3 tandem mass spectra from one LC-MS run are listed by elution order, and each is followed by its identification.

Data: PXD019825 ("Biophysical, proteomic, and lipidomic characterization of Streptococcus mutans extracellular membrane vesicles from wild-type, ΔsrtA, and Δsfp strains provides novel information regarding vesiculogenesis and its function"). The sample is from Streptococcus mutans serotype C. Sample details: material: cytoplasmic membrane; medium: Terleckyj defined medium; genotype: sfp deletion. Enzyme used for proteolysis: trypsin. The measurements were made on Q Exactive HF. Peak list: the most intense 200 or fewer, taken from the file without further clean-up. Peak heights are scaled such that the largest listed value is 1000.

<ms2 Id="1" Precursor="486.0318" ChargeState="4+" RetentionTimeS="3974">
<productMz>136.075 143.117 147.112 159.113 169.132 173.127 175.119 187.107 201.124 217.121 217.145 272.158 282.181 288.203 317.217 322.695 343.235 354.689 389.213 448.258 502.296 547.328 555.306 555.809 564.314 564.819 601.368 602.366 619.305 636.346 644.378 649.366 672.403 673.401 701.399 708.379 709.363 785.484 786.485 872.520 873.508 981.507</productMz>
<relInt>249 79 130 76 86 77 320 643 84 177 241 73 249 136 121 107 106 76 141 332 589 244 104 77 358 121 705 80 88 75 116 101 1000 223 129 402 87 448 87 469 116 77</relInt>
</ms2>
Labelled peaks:
147.112: y1 +K
317.217: y3 +GI
159.113: y3(2+)
448.258: y4 +M
547.328: y5 +V
644.378: y6 +P
322.695: y6(2+)
701.399: y7 +G
564.314: b10(2+)
649.366: b12(2+) +LG
555.306: b10-18(2+)
555.809: b10-18(2+)+i
564.819: b10(2+)+i
Leading candidate: KTMIAIREPSLGPVMGIK
Certainty: 0.90
Monoisotopic mass: 1940.0951 Da
Cleavages seen: 7 of 17
From protein: Formate--tetrahydrofolate ligase (fhs, Q59925)
Observed mass: 1940.098 Da
Another precursor seems to contribute: VSLAVLVDR, charge 2, m/z 486.30; its peaks: y1 175.119, b2 187.107, y3 389.213, y4 502.296, y5 601.368, y6 672.403, y7 785.484, y8 872.520

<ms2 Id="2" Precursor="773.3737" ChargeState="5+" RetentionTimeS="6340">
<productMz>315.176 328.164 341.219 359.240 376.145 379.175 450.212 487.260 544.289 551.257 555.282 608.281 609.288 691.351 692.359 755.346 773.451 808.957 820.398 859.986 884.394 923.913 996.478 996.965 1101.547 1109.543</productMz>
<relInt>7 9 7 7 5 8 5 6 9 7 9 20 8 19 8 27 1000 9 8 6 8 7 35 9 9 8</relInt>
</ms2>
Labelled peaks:
379.175: y3 +GM[Oxidation]R
450.212: y4 +A
551.257: y5 +T
608.281: y6 +G
755.346: y7 +F
884.394: y8 +E
996.478: b8
1109.543: b9 +L
555.282: b9(2+)
315.176: y3-64
487.260: y5-64
691.351: y7-64
820.398: y8-64
609.288: y6+i
692.359: y7-64+i
Leading candidate: LPDYLHQELLAMDEKTKEDAFYTNLEFGTAGM[Oxidation]R
Certainty: 0.90
Monoisotopic mass: 3861.8230 Da
Cleavages seen: 8 of 32
From protein: Phosphoglucomutase (IGS65_002860, A0AAX1K4R5)
Observed mass: 3861.832 Da

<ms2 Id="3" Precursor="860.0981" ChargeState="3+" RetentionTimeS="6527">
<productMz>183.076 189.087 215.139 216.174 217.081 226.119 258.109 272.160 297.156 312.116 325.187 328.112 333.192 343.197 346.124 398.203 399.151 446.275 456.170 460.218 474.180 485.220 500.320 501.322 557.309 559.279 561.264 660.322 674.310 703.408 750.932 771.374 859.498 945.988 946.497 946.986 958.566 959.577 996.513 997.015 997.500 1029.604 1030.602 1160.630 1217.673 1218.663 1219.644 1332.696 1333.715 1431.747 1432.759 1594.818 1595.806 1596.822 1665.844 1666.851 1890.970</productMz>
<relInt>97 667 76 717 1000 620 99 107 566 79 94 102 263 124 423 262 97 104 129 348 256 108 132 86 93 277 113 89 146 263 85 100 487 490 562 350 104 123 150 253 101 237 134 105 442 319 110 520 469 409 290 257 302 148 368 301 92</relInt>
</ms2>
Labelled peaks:
333.192: y2 +WK
446.275: y3 +L
703.408: y5 +KE
958.566: y8 +VGV
1029.604: y9 +A
1160.630: y10 +M
1217.673: y11 +G
1332.696: y12 +D
1431.747: y13 +V
1594.818: y14 +Y
1665.844: y15 +A
1890.970: y17 +PQ
945.988: y17(2+)
996.513: y18(2+) +T
217.081: b2 +SE
346.124: b3 +E
474.180: b5 +AG
557.309: y4-18
343.197: y5-18(2+)
328.112: b3-18
399.151: b4-18
456.170: b5-18
189.087: a2
215.139: internal-IT
226.119: internal-PQ
258.109: internal-EAG
272.160: internal-GIT
297.156: internal-PQA
398.203: internal-TPQA
460.218: internal-PQAY
674.310: internal-PQAYVD
946.497: y17(2+)+i
959.577: y8+i
997.015: y18(2+)+i
1030.602: y9+i
1432.759: y13+i
1666.851: y15+i
Leading candidate: SEEAGITPQAYVDGMAVGVKELWK
Certainty: 0.99
Monoisotopic mass: 2577.2785 Da
Cleavages seen: 16 of 23
From protein: Methionine--tRNA ligase (metS, Q8DSW8)
Observed mass: 2577.272 Da